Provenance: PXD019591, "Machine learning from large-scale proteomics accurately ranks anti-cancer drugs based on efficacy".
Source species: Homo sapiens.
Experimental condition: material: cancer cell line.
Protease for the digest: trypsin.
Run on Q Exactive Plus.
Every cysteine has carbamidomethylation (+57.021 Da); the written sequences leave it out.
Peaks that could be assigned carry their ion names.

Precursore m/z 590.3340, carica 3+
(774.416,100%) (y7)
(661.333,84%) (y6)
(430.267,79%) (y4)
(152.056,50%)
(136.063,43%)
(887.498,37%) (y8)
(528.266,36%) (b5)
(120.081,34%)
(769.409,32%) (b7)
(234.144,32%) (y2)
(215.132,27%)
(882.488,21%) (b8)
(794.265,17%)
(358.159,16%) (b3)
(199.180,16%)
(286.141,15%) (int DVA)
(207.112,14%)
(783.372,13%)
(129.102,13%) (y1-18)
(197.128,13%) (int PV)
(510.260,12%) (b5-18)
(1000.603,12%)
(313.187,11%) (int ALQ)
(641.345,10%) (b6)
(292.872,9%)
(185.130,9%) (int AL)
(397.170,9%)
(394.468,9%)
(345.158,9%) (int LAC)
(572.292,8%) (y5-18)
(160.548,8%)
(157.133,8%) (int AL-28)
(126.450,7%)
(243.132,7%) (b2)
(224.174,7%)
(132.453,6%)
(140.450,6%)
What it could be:
1) LEDVALQILLACPVSK [high]
Calculated monoisotopic mass: 1767.9805 Da
Mass error: -0.2 ppm
Intensity explained: 66%
Backbone bonds with an ion: 10 of 15
Protein's organism: Homo sapiens
Neutral mass: 1767.980 Da
Residues whose order the peaks leave open: L1-E2, V4-A5, A11-C12, P13-V14, S15-K16